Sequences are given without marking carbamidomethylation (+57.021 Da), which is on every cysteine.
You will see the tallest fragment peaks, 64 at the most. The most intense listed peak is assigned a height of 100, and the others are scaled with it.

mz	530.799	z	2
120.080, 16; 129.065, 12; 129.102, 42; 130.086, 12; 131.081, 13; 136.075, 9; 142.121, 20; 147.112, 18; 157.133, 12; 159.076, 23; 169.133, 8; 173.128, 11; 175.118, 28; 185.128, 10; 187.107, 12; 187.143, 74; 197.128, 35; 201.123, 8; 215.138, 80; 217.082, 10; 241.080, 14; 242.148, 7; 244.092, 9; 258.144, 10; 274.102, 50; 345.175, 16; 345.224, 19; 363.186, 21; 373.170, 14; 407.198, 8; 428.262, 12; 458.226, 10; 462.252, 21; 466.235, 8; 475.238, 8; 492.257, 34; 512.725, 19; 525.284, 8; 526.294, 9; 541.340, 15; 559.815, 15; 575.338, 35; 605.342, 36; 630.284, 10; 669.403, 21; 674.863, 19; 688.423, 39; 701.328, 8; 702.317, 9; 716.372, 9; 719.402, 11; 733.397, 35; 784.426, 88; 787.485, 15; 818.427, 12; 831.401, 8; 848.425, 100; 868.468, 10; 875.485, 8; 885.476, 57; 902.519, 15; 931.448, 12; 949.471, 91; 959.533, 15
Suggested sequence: TGDVIIVTDK, secure, 99%
Modifications: none
Calculated monoisotopic mass: 1059.5812 Da
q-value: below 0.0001
Protein's organism: Caenorhabditis elegans
Measured neutral mass: 1059.583 Da
Peaks accounted for: y1-H2O (129.102) | y1-NH3 (130.086) | a2 (131.081) | y1 (147.112) | b2 (159.076) | b3 (274.102) | y3-H2O (345.175) | y3 (363.186) | b4 (373.170) | y4 (462.252) | y5 (575.338) | y6 (688.423) | y7 (787.485) | y8 (902.519) | y9 (959.533)

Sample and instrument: Sample from Caenorhabditis elegans. Experimental condition: material: embryos; treatment: heat stress (26 °C); extract: GFP-Trap immunoprecipitation. Digestion was done with trypsin. Acquisition details: instrument Orbitrap Exploris 480, fragmentation HCD.